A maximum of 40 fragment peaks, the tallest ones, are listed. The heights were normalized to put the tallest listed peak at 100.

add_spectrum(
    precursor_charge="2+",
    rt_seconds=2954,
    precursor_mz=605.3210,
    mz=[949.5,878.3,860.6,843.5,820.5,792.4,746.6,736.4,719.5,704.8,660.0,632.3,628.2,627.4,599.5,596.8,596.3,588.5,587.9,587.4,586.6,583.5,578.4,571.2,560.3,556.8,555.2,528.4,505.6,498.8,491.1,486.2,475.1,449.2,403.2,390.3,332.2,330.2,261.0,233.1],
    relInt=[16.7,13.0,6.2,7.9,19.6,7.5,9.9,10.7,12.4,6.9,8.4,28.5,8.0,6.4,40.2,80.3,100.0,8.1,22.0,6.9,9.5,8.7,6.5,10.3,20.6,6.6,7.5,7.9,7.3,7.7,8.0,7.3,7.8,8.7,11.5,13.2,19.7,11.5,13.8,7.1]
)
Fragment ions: 332.2: y3, 403.2: y4, 632.3: y7, 719.5: y8, 820.5: y9, 949.5: y10, 475.1: y10^2, 261.0: b2, 390.3: b3, 491.1: b4, 578.4: b5, 736.4: b7, 878.3: b9, 560.3: b5-18, 860.6: b9-18, 233.1: a2, 596.3: precursor-18^2
ID: IFETSGTAAGQK
ID confidence: 99%
Mods: none
Molecular formula: C52H84N14O19
Calculated monoisotopic mass: 1208.6037 Da
Error: +19.6 ppm
Observed mass: 1208.627 Da
Order taken from the database: I1-F2, G6-T7, G10-K12

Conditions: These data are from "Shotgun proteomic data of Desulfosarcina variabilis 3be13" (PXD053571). Taxonomy: Desulfosarcina variabilis str. Montpellier. Desulfosarcina variabilis 3be13, a sulfate-reducing bacterium, was grown on different organic substrates and analysed by shotgun proteomics. The design compares protein abundance across substrate adaptation conditions with biological replicates. Cell pellets lysed in urea/thiourea, reduced, alkylated, trypsin digested in solution; nanoLC 240-min gradient, captive spray, amaZon speed ETD ion trap, positive mode, top 20 MS/MS. Sample conditions: strain: 3be13; material: cell pellet. The peptides come from proteins digested with trypsin. Source instrument: Bruker Daltonics amaZon series. Fragments were measured at unit resolution, so match them within 0.5 m/z.